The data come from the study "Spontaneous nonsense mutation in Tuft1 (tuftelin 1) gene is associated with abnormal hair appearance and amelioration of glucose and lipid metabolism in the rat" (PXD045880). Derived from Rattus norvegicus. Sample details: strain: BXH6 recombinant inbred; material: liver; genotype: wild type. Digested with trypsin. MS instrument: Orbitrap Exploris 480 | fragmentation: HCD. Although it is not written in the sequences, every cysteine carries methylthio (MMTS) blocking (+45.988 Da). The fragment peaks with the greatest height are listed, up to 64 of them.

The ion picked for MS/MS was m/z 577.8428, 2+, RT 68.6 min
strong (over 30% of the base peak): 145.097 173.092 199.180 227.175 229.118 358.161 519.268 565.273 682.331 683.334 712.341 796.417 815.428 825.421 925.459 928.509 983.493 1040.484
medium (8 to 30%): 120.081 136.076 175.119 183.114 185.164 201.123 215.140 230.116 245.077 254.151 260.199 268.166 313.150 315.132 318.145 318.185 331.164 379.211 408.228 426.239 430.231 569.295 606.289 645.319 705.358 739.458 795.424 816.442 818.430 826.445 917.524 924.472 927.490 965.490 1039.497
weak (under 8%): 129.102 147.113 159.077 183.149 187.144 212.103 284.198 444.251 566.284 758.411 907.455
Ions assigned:
y1-H2O	129.102
y1	147.113
a2	199.180
b2	227.175
y4	430.231
y6	645.319
y7	758.411
y8	815.428
y9	928.509
Rank 1: LILGITNPEGK 99%
Modifications: none
Formula: C52H91N13O16
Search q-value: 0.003
From protein: Phosphoenolpyruvate carboxykinase, cytosolic [GTP] (Pck1, P07379)
Location: 266-276
Taxon: Rattus norvegicus